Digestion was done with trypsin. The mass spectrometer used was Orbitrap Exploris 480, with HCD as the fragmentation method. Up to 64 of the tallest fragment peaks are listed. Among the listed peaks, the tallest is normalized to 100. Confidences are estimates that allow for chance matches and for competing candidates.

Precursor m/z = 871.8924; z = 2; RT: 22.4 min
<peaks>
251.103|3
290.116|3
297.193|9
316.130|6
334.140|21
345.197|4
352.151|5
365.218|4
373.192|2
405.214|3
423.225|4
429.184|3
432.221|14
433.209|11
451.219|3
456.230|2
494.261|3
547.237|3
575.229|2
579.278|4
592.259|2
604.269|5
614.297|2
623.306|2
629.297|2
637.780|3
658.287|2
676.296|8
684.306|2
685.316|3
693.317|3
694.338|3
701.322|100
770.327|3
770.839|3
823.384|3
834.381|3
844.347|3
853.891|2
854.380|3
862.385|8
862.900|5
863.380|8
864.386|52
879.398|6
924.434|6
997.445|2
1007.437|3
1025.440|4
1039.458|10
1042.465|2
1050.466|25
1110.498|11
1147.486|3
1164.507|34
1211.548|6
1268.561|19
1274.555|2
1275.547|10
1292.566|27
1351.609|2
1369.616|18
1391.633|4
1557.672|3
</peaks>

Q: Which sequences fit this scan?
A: YSTVQNWYPGDAEGR
Match confidence: very high

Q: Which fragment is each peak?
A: 251.103 -> b2 | 334.140 -> b3-H2O | 352.151 -> b3 | 423.225 -> a4 | 432.221 -> y4 | 433.209 -> b4-H2O | 451.219 -> b4 | 579.278 -> b5 | 604.269 -> y6 | 637.780 -> y11-H2O++ | 676.296 -> b6-NH3 | 693.317 -> b6 | 701.322 -> y7 | 863.380 -> parent-NH3++ | 864.386 -> y8 | 879.398 -> b7 | 1025.440 -> b8-NH3 | 1042.465 -> b8 | 1050.466 -> y9 | 1147.486 -> y10-NH3 | 1164.507 -> y10 | 1274.555 -> y11-H2O | 1275.547 -> y11-NH3 | 1292.566 -> y11 | 1391.633 -> y12
Likely also present: LAGMTGTADTEAEEFAK [z=2] - 365.218 -> y3 | 373.192 -> b4 | 494.261 -> y4 | 623.306 -> y5 | 694.338 -> y6 | 823.384 -> y7 | 924.434 -> y8 | 1039.458 -> y9 | 1110.498 -> y10 | 1211.548 -> y11 | 1268.561 -> y12 | 1369.616 -> y13 | 1557.672 -> y15